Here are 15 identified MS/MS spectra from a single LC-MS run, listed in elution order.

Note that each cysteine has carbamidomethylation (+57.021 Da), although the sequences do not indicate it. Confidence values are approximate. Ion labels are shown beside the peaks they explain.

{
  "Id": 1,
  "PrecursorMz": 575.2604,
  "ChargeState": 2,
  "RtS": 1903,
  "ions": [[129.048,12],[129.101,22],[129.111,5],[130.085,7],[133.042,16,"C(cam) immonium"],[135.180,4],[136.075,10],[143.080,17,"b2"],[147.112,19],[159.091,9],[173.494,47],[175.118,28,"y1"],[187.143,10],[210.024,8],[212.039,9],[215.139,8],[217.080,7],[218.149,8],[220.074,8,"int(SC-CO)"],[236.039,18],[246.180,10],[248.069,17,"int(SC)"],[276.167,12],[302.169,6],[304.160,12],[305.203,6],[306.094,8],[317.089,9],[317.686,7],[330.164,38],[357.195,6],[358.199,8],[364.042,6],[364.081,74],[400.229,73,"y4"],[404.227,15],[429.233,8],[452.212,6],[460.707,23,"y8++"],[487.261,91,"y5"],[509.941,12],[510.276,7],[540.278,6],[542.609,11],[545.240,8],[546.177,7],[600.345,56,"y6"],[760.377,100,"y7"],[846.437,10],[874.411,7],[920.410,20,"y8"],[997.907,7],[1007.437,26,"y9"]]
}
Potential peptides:
#1 AASCCLSPGAR (0.99)
Modifications: only the fixed ones; Formula: C44H76N16O16S2; Theoretical neutral mass: 1148.5067 Da; Precursor error: -0.4 ppm; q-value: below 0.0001; Species: Mus musculus; Stretches of unproven order: P8-A10

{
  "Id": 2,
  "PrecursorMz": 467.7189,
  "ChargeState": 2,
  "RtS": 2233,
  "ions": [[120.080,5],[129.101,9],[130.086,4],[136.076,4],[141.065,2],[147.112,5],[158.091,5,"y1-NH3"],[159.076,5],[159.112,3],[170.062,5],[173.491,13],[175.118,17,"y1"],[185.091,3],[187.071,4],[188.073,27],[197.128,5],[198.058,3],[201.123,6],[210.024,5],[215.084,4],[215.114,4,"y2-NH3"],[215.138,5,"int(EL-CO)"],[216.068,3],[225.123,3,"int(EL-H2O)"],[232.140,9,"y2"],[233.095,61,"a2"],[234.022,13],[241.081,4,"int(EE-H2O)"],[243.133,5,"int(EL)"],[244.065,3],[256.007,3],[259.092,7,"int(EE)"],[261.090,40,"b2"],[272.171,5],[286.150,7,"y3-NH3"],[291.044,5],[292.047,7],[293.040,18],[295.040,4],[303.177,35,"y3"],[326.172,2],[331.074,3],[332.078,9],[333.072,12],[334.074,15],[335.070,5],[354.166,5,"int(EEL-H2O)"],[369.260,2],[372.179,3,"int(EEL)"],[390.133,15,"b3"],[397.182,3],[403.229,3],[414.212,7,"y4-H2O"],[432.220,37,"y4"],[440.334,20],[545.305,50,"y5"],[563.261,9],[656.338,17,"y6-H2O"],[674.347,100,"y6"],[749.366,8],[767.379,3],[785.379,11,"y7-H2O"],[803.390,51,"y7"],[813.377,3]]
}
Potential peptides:
#1 MEELEAGR (0.99)
Modifications: none; Formula: C37H63N11O15S; Theoretical neutral mass: 933.4226 Da; Precursor error: +0.7 ppm; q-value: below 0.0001; Species: Mus musculus; Stretches of unproven order: none

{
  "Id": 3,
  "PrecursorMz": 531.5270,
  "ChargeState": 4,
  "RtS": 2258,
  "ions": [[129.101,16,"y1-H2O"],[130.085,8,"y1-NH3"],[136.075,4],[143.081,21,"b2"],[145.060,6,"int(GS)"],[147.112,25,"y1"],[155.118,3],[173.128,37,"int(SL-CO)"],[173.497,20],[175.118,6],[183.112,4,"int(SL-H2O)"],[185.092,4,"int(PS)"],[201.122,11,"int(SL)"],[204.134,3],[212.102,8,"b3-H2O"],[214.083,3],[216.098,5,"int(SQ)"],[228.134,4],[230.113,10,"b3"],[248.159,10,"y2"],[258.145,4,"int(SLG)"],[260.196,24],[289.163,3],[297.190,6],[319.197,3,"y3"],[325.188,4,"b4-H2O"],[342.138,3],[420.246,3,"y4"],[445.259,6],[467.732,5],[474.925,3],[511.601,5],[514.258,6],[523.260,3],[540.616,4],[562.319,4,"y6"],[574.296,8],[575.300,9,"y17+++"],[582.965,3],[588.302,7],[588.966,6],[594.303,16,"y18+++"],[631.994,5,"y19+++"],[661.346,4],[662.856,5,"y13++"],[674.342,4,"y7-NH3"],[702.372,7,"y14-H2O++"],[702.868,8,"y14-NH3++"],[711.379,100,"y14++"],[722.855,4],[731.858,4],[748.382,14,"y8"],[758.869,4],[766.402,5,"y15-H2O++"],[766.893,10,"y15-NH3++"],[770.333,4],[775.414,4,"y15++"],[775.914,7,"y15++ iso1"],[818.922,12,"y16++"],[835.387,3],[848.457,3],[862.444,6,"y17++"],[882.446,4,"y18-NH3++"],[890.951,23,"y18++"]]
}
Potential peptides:
#1 AASLGSSQPSRPHVGEAATATK (0.99)
Modifications: none; Formula: C88H147N29O32; Theoretical neutral mass: 2122.0767 Da; Precursor error: +1.0 ppm; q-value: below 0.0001; Species: Mus musculus; Stretches of unproven order: S10-V14, G15-E16

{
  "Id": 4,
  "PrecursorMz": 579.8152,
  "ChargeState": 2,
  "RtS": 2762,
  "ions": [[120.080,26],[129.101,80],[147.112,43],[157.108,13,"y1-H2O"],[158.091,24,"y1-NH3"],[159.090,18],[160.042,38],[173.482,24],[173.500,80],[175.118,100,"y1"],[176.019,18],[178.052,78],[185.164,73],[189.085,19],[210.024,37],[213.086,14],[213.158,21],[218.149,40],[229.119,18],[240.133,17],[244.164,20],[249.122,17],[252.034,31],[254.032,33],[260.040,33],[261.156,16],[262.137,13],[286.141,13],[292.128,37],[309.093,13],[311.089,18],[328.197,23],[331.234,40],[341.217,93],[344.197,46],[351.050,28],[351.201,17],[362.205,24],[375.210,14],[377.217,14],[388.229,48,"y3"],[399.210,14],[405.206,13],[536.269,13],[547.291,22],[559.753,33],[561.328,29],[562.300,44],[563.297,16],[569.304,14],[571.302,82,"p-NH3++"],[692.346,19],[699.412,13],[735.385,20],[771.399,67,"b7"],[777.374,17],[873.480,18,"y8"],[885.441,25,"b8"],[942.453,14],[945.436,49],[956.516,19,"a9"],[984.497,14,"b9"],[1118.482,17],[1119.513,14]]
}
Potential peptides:
#1 RELGSLDNVR (0.90)
Modifications: none; Formula: C47H83N17O17; Theoretical neutral mass: 1157.6153 Da; Precursor error: +0.5 ppm; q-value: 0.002; Species: Mus musculus; Stretches of unproven order: R1-E2, L3-D7

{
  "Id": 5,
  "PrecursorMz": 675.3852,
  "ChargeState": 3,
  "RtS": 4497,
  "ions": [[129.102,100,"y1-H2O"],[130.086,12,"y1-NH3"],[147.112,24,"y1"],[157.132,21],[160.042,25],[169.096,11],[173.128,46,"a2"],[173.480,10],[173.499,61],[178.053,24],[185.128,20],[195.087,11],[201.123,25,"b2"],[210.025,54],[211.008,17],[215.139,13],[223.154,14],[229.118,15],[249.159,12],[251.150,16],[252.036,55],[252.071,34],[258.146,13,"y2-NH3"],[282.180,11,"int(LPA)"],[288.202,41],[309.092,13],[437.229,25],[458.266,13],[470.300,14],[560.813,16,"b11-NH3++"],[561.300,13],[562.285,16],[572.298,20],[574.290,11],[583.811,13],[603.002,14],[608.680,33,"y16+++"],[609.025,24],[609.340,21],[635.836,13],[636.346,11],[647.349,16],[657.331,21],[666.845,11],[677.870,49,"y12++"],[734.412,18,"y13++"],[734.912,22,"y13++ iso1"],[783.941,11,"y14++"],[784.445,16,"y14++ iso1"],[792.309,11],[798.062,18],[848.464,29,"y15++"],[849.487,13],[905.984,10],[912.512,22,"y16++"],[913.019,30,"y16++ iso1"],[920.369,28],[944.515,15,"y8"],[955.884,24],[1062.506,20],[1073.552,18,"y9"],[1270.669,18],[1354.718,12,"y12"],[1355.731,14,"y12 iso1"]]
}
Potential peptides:
#1 TVKEVLPALEGNKEQIQK (0.90)
Modifications: none; Formula: C89H154N24O29; Theoretical neutral mass: 2023.1314 Da; Precursor error: +1.2 ppm; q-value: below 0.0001; Species: Mus musculus; Stretches of unproven order: T1-V2, P7-L9, G11-Q17

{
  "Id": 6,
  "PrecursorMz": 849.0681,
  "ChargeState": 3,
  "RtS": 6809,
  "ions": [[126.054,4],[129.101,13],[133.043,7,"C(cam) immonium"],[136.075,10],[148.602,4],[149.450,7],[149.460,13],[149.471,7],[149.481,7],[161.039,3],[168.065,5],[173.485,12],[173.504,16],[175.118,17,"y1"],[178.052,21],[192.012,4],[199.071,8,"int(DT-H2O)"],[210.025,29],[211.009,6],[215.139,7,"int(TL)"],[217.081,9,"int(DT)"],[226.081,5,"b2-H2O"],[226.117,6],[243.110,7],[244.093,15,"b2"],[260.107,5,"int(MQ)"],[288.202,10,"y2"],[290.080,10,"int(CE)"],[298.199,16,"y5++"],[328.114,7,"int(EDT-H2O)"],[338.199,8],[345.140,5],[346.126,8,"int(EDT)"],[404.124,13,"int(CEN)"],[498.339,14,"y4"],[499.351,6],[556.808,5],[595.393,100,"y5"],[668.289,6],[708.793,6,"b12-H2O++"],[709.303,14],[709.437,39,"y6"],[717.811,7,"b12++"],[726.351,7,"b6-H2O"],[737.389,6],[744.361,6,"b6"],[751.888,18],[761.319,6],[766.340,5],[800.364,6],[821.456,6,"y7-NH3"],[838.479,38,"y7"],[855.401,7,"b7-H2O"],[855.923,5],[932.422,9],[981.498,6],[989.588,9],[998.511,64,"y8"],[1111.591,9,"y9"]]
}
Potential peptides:
#1 ENMQKLEDTEDTLCENPPLLR (0.99)
Modifications: only the fixed ones; Formula: C105H173N29O40S2; Theoretical neutral mass: 2544.1836 Da; Precursor error: -0.4 ppm; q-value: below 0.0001; Species: Mus musculus; Stretches of unproven order: E1-N2, M3-L6, E7-T12, P18-L19

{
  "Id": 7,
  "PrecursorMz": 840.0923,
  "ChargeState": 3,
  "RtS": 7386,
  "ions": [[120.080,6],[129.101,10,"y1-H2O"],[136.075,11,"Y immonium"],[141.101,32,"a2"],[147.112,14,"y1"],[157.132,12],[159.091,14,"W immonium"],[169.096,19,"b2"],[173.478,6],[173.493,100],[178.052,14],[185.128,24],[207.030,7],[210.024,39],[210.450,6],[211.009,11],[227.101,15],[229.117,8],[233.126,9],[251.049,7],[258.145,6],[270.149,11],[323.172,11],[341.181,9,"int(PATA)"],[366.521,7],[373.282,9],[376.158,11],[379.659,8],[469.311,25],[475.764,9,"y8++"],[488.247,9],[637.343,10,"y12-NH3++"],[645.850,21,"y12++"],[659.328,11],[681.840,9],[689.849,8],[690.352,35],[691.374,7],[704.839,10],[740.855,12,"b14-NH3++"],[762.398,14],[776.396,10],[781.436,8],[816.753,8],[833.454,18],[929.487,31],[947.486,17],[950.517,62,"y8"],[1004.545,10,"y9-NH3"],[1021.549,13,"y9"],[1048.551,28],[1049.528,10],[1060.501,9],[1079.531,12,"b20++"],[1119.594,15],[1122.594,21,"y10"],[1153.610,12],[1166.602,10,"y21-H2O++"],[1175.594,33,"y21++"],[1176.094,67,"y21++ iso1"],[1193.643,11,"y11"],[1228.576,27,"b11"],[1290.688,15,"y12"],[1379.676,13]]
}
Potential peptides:
#1 APPYREPSWGSPATAPYSLETLK (0.90)
Modifications: none; Formula: C116H172N28O35; Theoretical neutral mass: 2517.2540 Da; Precursor error: +0.4 ppm; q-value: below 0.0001; Species: Mus musculus; Stretches of unproven order: A1-P2, P3-S11, P16-E20, T21-L22

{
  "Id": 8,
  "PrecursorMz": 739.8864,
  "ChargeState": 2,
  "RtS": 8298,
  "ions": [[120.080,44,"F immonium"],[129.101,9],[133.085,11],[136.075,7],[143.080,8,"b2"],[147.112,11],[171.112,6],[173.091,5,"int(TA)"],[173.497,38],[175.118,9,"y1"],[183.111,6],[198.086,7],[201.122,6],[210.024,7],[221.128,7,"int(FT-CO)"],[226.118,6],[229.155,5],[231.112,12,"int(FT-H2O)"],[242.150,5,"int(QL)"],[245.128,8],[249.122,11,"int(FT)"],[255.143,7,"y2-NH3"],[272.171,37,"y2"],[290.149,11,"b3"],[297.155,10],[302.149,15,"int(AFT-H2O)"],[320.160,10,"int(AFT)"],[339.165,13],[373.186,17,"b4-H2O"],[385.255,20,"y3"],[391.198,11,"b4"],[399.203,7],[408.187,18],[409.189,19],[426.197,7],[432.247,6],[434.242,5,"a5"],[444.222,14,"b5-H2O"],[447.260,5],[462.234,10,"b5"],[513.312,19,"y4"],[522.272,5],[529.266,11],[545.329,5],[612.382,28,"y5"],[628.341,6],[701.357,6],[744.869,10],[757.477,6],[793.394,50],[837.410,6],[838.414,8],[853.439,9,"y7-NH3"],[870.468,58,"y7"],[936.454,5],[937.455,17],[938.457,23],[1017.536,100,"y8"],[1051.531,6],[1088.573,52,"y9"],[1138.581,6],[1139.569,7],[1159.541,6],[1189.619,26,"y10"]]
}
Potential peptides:
#1 AAFTAFEEVQLPR (0.99)
Modifications: none; Formula: C68H103N17O20; Theoretical neutral mass: 1477.7565 Da; Precursor error: +1.2 ppm; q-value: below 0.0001; Species: Mus musculus; Stretches of unproven order: none

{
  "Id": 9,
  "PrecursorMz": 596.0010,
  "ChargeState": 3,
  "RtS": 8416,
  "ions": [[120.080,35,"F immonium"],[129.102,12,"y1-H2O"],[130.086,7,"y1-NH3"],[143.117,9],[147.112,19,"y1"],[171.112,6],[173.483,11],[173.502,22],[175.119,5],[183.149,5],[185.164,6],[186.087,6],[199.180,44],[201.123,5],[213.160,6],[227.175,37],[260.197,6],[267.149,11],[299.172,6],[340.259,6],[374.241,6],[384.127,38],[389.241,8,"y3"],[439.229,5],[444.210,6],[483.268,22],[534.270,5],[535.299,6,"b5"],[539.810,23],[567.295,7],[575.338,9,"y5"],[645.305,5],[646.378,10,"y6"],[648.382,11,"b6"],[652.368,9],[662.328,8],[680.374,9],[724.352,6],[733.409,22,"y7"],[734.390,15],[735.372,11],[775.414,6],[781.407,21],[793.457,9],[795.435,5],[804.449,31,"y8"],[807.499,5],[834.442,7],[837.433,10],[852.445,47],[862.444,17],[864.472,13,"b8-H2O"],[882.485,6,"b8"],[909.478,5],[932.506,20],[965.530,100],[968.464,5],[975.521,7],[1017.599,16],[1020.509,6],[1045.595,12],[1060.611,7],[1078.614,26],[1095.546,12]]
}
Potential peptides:
#1 INIHGIFSVASASVIEK selected as M+1 (0.90)
Modifications: none; Formula: C81H133N21O24; Theoretical neutral mass: 1783.9832 Da; Stretches of unproven order: I1-G5, F7-S8, S13-V14, I15-E16
Looks chimeric with: QTDVLQQLSIQMANAK/3 at m/z 596.65, with 444.210 b4, 534.270 y5, 662.328 y6, 775.414 y7, 862.444 y8

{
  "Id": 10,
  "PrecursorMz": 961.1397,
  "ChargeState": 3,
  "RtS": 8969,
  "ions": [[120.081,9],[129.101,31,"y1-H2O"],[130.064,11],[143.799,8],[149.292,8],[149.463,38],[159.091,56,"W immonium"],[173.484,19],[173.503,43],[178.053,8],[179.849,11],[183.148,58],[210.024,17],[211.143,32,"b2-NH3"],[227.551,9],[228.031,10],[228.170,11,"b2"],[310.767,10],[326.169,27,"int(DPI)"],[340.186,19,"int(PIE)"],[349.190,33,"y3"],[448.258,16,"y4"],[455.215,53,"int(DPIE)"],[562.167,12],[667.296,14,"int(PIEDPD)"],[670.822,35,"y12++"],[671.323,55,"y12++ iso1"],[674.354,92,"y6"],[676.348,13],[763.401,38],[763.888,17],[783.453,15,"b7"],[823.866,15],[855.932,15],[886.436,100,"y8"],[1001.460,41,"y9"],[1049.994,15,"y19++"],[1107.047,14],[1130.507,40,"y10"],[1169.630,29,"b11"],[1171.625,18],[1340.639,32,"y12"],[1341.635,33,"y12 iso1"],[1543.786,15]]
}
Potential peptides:
#1 VKVWGNVGTVEWADPIEDPDPEVMAK (0.90)
Modifications: none; Formula: C130H197N31O41S; Theoretical neutral mass: 2880.4004 Da; Precursor error: -1.1 ppm; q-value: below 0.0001; Species: Mus musculus; Stretches of unproven order: V1-K2, V3-V7, G8-E11, W12-D14, P15-I16, P19-D20, P21-E22, M24-K26

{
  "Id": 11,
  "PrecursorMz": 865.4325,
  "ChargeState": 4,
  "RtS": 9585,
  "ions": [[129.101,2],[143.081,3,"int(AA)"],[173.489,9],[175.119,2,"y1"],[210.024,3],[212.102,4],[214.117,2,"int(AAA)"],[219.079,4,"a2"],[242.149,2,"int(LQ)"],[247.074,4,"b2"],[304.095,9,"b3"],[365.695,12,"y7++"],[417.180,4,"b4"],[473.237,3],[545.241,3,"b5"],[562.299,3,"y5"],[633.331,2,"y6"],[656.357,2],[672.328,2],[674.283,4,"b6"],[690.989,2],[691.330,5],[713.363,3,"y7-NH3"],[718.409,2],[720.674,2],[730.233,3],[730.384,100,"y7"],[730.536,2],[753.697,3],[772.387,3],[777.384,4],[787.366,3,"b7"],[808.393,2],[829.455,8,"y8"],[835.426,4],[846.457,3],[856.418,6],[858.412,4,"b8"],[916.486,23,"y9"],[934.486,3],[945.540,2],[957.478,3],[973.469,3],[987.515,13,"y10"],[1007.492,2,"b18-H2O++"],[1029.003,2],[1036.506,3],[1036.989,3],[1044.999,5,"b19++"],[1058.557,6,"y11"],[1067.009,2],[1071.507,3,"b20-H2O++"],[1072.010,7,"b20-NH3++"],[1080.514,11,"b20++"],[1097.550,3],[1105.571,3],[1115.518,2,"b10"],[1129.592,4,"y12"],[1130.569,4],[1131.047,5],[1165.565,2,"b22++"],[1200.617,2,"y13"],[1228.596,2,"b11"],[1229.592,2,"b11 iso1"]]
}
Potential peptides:
#1 DMGLQELAEQLQTTKEESGAVAAAASVPAQSTAR (0.99)
Modifications: none; Formula: C143H240N42O55S; Theoretical neutral mass: 3457.6995 Da; Precursor error: +0.4 ppm; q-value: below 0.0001; Species: Mus musculus; Stretches of unproven order: D1-M2, E9-Q10, Q12-G19, Q30-A33

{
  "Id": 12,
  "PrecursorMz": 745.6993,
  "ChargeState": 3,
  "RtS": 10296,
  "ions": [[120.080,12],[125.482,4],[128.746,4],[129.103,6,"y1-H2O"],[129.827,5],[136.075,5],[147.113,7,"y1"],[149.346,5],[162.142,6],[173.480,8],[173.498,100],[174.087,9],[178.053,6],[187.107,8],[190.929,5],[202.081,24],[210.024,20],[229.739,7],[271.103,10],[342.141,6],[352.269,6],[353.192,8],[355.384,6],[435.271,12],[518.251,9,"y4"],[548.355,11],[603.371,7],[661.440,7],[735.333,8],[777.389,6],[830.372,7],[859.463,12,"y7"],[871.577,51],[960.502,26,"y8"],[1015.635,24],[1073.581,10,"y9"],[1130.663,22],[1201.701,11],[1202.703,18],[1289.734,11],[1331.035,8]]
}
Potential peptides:
#1 AAQSLDEMSQTITDLLNEQK (0.90)
Modifications: none; Formula: C92H155N25O37S; Theoretical neutral mass: 2234.0736 Da; Precursor error: +1.1 ppm; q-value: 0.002; Species: Mus musculus; Stretches of unproven order: A1-T11, D14-L16, N17-Q19

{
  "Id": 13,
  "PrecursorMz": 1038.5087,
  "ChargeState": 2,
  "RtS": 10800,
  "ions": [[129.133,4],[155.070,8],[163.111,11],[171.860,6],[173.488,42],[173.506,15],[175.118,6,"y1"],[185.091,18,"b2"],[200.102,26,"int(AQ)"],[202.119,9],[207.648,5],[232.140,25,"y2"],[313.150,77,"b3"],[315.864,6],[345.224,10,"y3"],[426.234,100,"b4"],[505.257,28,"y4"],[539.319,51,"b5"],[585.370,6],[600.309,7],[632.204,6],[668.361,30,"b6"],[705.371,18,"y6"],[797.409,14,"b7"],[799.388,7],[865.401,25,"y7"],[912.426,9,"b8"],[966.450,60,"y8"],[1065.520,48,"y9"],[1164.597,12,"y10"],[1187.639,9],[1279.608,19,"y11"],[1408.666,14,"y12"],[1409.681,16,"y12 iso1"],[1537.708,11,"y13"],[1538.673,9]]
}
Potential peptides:
#1 [+42.0106]-AAQLLEEDVVTCSICLGR (0.99)
Modifications: acetylation on the N-terminus; Formula: C86H146N24O31S2; Theoretical neutral mass: 2075.0027 Da; Precursor error: +0.1 ppm; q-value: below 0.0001; Species: Mus musculus; Stretches of unproven order: A1-A2, S13-I14

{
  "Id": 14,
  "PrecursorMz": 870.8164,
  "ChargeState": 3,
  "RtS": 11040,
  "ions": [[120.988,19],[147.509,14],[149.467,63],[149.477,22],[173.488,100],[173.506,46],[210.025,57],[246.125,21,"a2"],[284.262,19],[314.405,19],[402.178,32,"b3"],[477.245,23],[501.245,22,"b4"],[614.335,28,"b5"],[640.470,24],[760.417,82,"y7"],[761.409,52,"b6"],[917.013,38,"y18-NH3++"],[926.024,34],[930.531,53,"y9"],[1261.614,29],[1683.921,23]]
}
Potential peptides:
#1 CLQVLFPPAQIAQTLGISPTQLSK (0.90)
Modifications: only the fixed ones; Formula: C118H196N30O34S; Theoretical neutral mass: 2609.4251 Da; Precursor error: +0.9 ppm; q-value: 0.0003; Species: Mus musculus; Stretches of unproven order: C1-Q3, P7-L15, G16-I17, S18-K24

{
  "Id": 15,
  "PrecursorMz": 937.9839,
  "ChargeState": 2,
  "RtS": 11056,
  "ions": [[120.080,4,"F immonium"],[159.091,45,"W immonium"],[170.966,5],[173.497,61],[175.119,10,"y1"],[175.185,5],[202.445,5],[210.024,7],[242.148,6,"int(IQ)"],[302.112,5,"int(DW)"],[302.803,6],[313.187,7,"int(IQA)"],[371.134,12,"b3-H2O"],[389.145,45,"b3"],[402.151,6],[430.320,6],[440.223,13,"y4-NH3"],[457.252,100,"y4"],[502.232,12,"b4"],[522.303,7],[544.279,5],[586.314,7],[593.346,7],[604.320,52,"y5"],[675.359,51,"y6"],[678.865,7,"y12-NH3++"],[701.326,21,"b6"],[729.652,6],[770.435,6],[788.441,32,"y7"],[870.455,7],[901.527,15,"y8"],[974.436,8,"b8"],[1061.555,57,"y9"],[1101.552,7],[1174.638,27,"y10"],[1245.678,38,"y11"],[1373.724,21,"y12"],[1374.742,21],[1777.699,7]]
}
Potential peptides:
#1 SDWIQAICLLAFPGQR (0.99)
Modifications: only the fixed ones; Formula: C85H131N23O23S; Theoretical neutral mass: 1873.9509 Da; Precursor error: +1.3 ppm; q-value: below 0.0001; Species: Mus musculus; Stretches of unproven order: S1-W3, P13-Q15

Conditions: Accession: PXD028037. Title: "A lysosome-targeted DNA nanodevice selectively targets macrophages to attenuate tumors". Source species: Mus musculus. The enzyme used for digestion was trypsin. Recorded with HCD fragmentation (instrument: Orbitrap Fusion Lumos).